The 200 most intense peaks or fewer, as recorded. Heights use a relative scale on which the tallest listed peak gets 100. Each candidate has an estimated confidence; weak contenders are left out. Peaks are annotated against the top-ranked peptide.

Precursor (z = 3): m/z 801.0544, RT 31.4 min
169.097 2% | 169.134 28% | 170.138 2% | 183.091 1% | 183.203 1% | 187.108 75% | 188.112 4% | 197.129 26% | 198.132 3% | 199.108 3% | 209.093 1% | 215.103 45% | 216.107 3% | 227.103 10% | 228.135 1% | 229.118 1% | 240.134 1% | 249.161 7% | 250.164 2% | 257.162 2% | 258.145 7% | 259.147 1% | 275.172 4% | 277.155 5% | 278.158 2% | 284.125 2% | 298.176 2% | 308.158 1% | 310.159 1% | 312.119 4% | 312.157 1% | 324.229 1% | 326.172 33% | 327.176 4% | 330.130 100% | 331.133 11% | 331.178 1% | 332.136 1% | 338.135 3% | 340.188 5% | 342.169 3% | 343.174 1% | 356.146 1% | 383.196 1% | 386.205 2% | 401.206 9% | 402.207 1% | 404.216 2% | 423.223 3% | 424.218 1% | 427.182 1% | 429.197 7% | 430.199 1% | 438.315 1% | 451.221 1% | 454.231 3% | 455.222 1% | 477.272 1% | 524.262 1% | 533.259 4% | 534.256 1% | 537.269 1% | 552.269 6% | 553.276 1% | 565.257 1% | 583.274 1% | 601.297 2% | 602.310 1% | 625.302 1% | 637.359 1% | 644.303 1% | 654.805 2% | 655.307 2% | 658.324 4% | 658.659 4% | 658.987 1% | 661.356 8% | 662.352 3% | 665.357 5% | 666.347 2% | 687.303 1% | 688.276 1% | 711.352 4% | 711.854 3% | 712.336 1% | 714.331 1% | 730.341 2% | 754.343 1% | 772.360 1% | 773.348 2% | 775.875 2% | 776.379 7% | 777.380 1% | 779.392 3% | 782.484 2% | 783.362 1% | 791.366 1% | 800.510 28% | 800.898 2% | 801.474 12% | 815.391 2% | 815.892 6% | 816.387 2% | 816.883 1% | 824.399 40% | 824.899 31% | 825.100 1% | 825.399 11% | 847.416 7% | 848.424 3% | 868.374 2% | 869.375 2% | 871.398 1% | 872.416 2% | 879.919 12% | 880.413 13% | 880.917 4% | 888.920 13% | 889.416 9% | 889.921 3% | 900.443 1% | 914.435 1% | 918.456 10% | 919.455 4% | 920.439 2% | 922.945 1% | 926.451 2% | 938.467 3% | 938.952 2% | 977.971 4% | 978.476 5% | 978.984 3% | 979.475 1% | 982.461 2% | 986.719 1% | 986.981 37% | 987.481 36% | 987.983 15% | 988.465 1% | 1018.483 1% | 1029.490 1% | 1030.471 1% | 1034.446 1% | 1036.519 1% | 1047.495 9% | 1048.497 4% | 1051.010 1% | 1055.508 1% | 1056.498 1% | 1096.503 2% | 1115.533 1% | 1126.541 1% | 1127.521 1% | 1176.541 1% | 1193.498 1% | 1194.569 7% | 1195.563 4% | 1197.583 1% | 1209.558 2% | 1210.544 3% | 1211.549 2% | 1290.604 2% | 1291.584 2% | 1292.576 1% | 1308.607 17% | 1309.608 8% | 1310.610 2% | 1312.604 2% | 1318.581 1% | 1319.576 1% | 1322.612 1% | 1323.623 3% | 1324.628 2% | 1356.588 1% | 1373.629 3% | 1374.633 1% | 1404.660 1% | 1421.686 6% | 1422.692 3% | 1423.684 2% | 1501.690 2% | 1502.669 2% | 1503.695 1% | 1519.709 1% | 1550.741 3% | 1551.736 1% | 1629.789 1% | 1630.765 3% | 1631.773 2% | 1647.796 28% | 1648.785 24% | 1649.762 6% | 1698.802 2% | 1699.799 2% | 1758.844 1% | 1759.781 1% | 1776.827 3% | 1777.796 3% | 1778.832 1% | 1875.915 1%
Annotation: 169.134 is internal VP-CO, 170.138 is internal VP-CO M+1, 187.108 is a2, 188.112 is a2 M+1, 197.129 is internal VP, 198.132 is internal VP M+1, 199.108 is internal EP-CO, 209.093 is internal EP-H2O, 215.103 is b2, 216.107 is b2 M+1, 227.103 is internal EP, 228.135 is internal IN, 229.118 is internal VE, 257.162 is y2-H2O, 258.145 is y2-NH3, 259.147 is y2-NH3 M+1, 275.172 is y2, 312.119 is b3-H2O, 312.157 is internal DVP, 326.172 is internal PVE, 327.176 is internal PVE M+1, 330.130 is b3, 331.133 is b3 M+1, 331.178 is y5 2+, 332.136 is b3 M+2, 338.135 is internal EPE-H2O, 340.188 is internal PEI, 356.146 is internal EPE, 386.205 is y3-H2O, 401.206 is a4, 402.207 is a4 M+1, 404.216 is y3, 423.223 is internal PVEP, 424.218 is y7 2+, 429.197 is b4, 430.199 is b4 M+1, 451.221 is y8-NH3 2+, 454.231 is internal PEIN, 533.259 is y4, 552.269 is internal PVEPE, 553.276 is internal PVEPE M+1, 601.297 is internal PEINF, 654.805 is y11 2+, 655.307 is y11 2+ M+1, 661.356 is y5, 665.357 is internal PVEPEI, 711.352 is y12 2+, 711.854 is y12 2+ M+1, 730.341 is internal PEINFE, 775.875 is y13 2+, 776.379 is y6, 777.380 is y6 M+1, 815.391 is y14-H2O 2+, 815.892 is y14-NH3 2+, 816.387 is y14-NH3 2+ M+1, 816.883 is y14-NH3 2+ M+2, 824.399 is y14 2+, 824.899 is y14 2+ M+1, 825.399 is y14 2+ M+2, 847.416 is y7, 848.424 is y7 M+1, 879.919 is y15-H2O 2+, 880.413 is y15-H2O 2+ M+1, 880.917 is y15-H2O 2+ M+2, 888.920 is y15 2+, 889.416 is y15 2+ M+1, 889.921 is y15 2+ M+2, 900.443 is y8-H2O, 918.456 is y8, 919.455 is y8 M+1, 926.451 is b17-NH3 2+, 938.467 is y16 2+, 977.971 is y17-H2O 2+, 978.476 is y17-H2O 2+ M+1, 978.984 is y17-H2O 2+ M+2, 986.981 is y17 2+, 987.481 is y17 2+ M+1, 987.983 is y17 2+ M+2, 1029.490 is y9-H2O, 1030.471 is y9-NH3, 1036.519 is y18 2+, 1047.495 is y9, 1048.497 is y9 M+1, 1176.541 is y10-H2O, 1194.569 is y10, 1195.563 is y10 M+1, 1290.604 is y11-H2O, 1291.584 is y11-NH3, 1308.607 is y11, 1309.608 is y11 M+1, 1310.610 is y11 M+2, 1404.660 is y12-NH3, 1421.686 is y12, 1422.692 is y12 M+1, 1423.684 is y12 M+2, 1550.741 is y13, 1551.736 is y13 M+1, 1629.789 is y14-H2O, 1630.765 is y14-NH3, 1631.773 is y14-NH3 M+1, 1647.796 is y14, 1758.844 is y15-H2O, 1776.827 is y15, 1875.915 is y16
Peptide matches:
- DVDVPVEPEINFEAADKEEQK | 99%
Formula: C104H161N25O40
Monoisotopic mass: 2400.1333 Da
Matched intensity: 79%
Cleavages seen: 18 of 20
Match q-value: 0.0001
Measured neutral mass: 2400.141 Da
Order not fixed by the main ion series: D1-V2, Q20-K21

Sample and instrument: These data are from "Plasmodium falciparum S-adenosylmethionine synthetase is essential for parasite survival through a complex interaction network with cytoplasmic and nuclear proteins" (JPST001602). Conditions of this sample: organism: Plasmodium falciparum; strain: NF54; extract: streptavidin pull-down of biotinylated proteins; method: nanoLC-MS/MS Orbitrap Exploris 480 DDA positive mode. Protease for the digest: trypsin. Tandem mass spectra were obtained by HCD.